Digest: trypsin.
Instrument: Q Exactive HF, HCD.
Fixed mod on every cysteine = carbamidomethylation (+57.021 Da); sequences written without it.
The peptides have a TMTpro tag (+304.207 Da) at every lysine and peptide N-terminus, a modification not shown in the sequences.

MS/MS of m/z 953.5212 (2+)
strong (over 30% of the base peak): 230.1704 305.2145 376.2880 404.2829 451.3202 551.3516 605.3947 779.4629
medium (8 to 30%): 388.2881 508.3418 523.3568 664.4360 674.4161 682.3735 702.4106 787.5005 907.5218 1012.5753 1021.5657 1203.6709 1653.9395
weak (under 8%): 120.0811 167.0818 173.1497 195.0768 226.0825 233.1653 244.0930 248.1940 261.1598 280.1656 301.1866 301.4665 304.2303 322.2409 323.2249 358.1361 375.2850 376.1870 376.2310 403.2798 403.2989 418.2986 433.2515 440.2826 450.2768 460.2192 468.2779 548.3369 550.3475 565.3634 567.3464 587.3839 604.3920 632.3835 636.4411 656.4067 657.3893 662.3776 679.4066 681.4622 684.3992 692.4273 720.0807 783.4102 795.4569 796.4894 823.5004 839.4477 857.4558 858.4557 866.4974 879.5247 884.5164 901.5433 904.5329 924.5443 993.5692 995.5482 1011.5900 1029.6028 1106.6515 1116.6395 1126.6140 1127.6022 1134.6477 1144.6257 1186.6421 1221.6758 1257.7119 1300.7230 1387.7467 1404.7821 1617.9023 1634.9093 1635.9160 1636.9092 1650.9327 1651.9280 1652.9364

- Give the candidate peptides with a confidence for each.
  {"VFIDQNLS[Phospho]PGK": "99%"}

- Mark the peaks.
  120.08 = imm(F), 233.17 = internal-FI-28, 244.09 = internal-DQ, 261.16 = internal-FI, 305.21 = whole tag, 358.14 = internal-DQN, 376.19 = internal-FID, 376.29 = a1, 404.28 = b1, 451.32 = y1, 508.34 = y2, 523.36 = a2, 551.35 = b2, 587.38 = y3-18, 605.39 = y3, 636.44 = a3, 664.44 = b3, 674.42 = y4-98, 779.46 = b4, 787.50 = y5-98, 879.52 = a5, 901.54 = y6-98, 904.53 = prec-98^2, 907.52 = b5, 993.57 = a6, 1021.57 = b6, 1029.60 = y7-98, 1106.65 = a7, 1116.64 = b7-18, 1134.65 = b7, 1144.63 = y8-98, 1203.67 = b8-98, 1257.71 = y9-98, 1300.72 = b9-98, 1404.78 = y10-98

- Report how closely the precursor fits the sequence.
  The computed m/z is 953.5202; the error is therefore +1.1 ppm.

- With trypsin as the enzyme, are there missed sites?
  Missed cleavages: none.